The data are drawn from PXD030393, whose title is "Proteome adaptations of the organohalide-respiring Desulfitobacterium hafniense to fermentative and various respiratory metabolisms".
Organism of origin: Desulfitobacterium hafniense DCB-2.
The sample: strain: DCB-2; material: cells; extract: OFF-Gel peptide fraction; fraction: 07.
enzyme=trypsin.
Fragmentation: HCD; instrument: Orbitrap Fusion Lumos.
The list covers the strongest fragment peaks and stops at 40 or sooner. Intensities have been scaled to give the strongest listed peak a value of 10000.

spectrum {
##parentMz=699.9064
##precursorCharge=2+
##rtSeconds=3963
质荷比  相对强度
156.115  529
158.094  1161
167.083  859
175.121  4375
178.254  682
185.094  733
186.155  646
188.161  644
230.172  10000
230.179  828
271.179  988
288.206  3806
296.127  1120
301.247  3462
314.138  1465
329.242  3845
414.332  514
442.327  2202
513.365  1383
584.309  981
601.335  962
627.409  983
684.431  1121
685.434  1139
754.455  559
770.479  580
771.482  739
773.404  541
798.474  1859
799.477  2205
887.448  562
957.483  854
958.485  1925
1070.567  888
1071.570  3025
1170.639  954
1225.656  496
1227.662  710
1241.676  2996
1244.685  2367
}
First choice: [+229.1629]-VIANGNPSEIR
Certainty: 99%
Mods: a TMT 6/10/11-plex tag on the N-terminus
Formula: C57[13C]4H104N17[15N]O19
Monoisotopic mass: 1397.7830 Da
Error: +10.9 ppm
Explained intensity: 67%
Bonds covered: 8 of 10
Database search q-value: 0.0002
Protein: ABC transporter related (Dhaf_4923, B8G0I1)
Taxon: Desulfitobacterium hafniense
Observed mass: 1397.798 Da
Residues the ladder does not order: P7-E9
Fragment matches: 158.09 (y(1)-NH3+); 167.08 (internal-PS-H2O); 175.12 (y(1)+); 185.09 (internal-PS); 230.17 (cleaved tag); 271.18 (y(2)-NH3+); 288.21 (y(2)+); 296.13 (internal-PSE-H2O); 301.25 (a(1)+); 314.14 (internal-PSE); 329.24 (b(1)+); 414.33 (a(2)+); 442.33 (b(2)+); 513.37 (b(3)+); 584.31 (y(5)-NH3+); 601.34 (y(5)+); 627.41 (b(4)+); 684.43 (b(5)+); 770.48 (a(6)+); 798.47 (b(6)+); 957.48 (y(9)+); 1070.57 (y(10)+)